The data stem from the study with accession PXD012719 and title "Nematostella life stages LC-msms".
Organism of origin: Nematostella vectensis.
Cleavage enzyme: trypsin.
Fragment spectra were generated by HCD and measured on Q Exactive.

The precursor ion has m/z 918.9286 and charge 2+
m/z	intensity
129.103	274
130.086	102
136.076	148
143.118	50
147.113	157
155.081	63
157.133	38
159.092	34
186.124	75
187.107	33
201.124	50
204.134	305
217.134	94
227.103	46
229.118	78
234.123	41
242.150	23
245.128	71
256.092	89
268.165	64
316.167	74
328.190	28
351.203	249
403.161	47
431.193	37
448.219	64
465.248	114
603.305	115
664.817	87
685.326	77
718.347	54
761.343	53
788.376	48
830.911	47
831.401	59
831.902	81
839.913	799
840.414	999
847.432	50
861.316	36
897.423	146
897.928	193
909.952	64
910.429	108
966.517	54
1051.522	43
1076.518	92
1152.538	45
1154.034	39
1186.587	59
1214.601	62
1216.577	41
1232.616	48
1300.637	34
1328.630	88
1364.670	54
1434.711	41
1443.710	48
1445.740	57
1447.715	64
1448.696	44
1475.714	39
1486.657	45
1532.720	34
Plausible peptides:
- [+43.0058]-DPFAMRPFFGYNFGK - 0.90
Monoisotopic mass: 1835.8454 Da
Intensity explained: 69%
Stretches of unproven order: A4-M5, P7-F9, G10-Y11
Annotated peaks:
* 129.103 = y1-H2O
* 130.086 = y1-NH3
* 136.076 = immonium Y
* 147.113 = y1
* 186.124 = y2-H2O
* 187.107 = y2-NH3
* 204.134 = y2
* 217.134 = internal PF-CO
* 245.128 = internal PF
* 256.092 = b2
* 316.167 = internal PFA
* 351.203 = y3
* 403.161 = b3
* 448.219 = y4-NH3
* 465.248 = y4
* 603.305 = internal PFAMR
* 685.326 = y6
* 761.343 = b6
* 831.401 = y14-NH3^2
* 831.902 = y14-NH3^2 13C
* 839.913 = y14^2
* 840.414 = y14^2 13C
* 910.429 = p-NH3^2
* 1076.518 = y9
* 1152.538 = b9
* 1232.616 = y10
* 1434.711 = y12
* 1486.657 = b12